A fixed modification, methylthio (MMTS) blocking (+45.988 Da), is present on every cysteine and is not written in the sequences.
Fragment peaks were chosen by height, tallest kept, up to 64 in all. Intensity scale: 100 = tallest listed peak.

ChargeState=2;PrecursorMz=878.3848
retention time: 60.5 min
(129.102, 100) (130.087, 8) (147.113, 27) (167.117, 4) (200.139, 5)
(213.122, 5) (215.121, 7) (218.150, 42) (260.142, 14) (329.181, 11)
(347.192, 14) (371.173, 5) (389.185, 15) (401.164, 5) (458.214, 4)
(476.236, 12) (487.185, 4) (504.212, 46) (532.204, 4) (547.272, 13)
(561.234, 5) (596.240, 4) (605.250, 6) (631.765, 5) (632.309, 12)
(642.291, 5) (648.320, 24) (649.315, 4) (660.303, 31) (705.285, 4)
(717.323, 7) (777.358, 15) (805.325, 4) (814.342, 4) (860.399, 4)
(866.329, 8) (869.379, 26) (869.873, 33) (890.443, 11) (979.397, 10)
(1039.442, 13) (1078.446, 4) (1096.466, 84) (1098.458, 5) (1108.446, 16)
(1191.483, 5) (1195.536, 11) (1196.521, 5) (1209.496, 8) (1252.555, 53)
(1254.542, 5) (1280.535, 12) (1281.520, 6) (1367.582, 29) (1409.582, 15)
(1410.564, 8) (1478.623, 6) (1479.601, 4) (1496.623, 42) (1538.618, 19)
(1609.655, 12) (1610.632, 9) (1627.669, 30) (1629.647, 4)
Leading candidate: KMEDGVGCLETAEEAK
Confidence in the match: 99%
Formula: C70H118N18O28S3; Monoisotopic mass: 1754.7525 Da; Precursor error: +1.4 ppm; Cleavages seen: 15 of 15; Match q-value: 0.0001
Ion assignments: 129.102 (y1-H2O), 130.087 (y1-NH3), 147.113 (y1), 200.139 (y2-H2O), 218.150 (y2), 260.142 (b2), 329.181 (y3-H2O), 347.192 (y3), 371.173 (b3-H2O), 389.185 (b3), 401.164 (int. EDGV), 476.236 (y4), 487.185 (b4-NH3), 504.212 (b4), 547.272 (y5), 561.234 (b5), 596.240 (b11-H2O^2+), 605.250 (b11^2+), 631.765 (b12-H2O^2+), 632.309 (a6), 642.291 (b6-H2O), 648.320 (y6), 660.303 (b6), 705.285 (b13^2+), 717.323 (b7), 777.358 (y7), 805.325 (b15^2+), 814.342 (y15^2+), 866.329 (b8), 869.379 (p-H2O^2+), 869.873 (p-NH3^2+), 890.443 (y8), 979.397 (b9), 1039.442 (y9), 1078.446 (y10-H2O), 1096.466 (y10), 1108.446 (b10), 1191.483 (b11-H2O), 1195.536 (y11), 1209.496 (b11), 1252.555 (y12), 1280.535 (b12), 1367.582 (y13), 1409.582 (b13), 1478.623 (y14-H2O), 1479.601 (y14-NH3), 1496.623 (y14), 1538.618 (b14), 1609.655 (b15), 1610.632 (y15-NH3), 1627.669 (y15)

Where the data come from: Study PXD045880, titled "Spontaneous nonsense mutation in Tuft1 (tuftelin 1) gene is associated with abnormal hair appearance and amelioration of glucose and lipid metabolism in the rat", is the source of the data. Taxon: Rattus norvegicus. The study asks how a spontaneous nonsense mutation in the Tuft1 gene, found in the BXH6 recombinant inbred rat strain, affects glucose and lipid metabolism. Liver proteomes of four wild-type and four Tuft1 mutant BXH6 rats were compared by label-free DDA proteomics. Experimental condition: strain: BXH6 recombinant inbred; material: liver; genotype: Tuft1 nonsense mutant. The digest was prepared with trypsin. Mass spectrometer Orbitrap Exploris 480, fragmentation HCD.